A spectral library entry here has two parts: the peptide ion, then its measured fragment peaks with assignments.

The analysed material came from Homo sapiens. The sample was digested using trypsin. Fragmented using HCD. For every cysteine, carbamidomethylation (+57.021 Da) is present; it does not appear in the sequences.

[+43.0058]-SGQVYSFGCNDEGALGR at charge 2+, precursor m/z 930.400
[
120.081 (69) immonium F
129.103 (88)
131.046 (251) b1
136.076 (87) immonium Y
137.668 (30)
145.062 (71)
147.114 (42)
161.913 (38)
170.056 (69) b2-H2O
175.120 (173) y1
175.300 (35)
186.088 (197) internal GQ
205.094 (219)
211.669 (41)
232.141 (381) y2
263.139 (42) internal VY
273.120 (450)
285.158 (58) internal GQV
308.286 (42)
316.126 (1000) b3
332.163 (47)
345.226 (175) y3
372.189 (82)
387.199 (195) a4
398.167 (75) b4-NH3
409.142 (41)
415.195 (935) b4
454.232 (46)
454.811 (44)
461.908 (48)
473.282 (232) y5
509.991 (163)
602.328 (222) y6
624.558 (51)
831.399 (84) y8
887.616 (63)
991.436 (107) y9
1048.449 (838) y10
1195.520 (401) y11
1282.553 (829) y12
1287.617 (58)
1445.617 (720) y13
1544.682 (98) y14
]
Confidence: fairly confident, 90%

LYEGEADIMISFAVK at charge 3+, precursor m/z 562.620
[
120.081 (116) immonium F
129.103 (30) y1-H2O
130.087 (30) y1-NH3
136.076 (96) immonium Y
147.113 (75) y1
175.120 (32)
187.072 (62) internal EG
201.124 (70) internal IS
217.138 (206) internal IM-CO
235.109 (32) internal SF
245.132 (115) internal IM
246.182 (65) y2
249.160 (182) a2
277.156 (142) b2
284.010 (37)
293.113 (30) internal YE
298.104 (33) internal EGE-H2O
306.146 (68) internal SFA
316.115 (29) internal EGE
317.220 (63) y3
332.706 (64) y6++
350.135 (27) internal YEG
369.142 (35)
373.137 (36) internal GEAD
398.227 (108) y7++
405.215 (45) internal SFAV
406.199 (59) b3
419.230 (37) internal ISFA
449.785 (23)
454.769 (28) y8++
463.220 (32) b4
464.288 (131) y4
476.285 (102)
479.179 (23) internal YEGE
484.170 (82)
502.179 (121)
509.992 (36)
518.310 (51)
551.321 (716) y5
574.253 (23) b5-H2O
589.370 (46)
592.262 (91) b5
597.253 (47)
615.264 (29)
631.404 (38)
663.301 (54) b6
664.318 (37)
664.405 (1000) y6
733.315 (27)
760.316 (58) b7-H2O
763.250 (23)
765.420 (30)
778.329 (618) b7
778.464 (44)
795.446 (712) y7
863.411 (67)
873.401 (61) b8-H2O
879.516 (115)
891.414 (332) b8
908.531 (88) y8
909.366 (25)
1004.442 (26) b9-H2O
1022.453 (94) b9
1094.594 (23) y10
]
Confidence: confident, 99%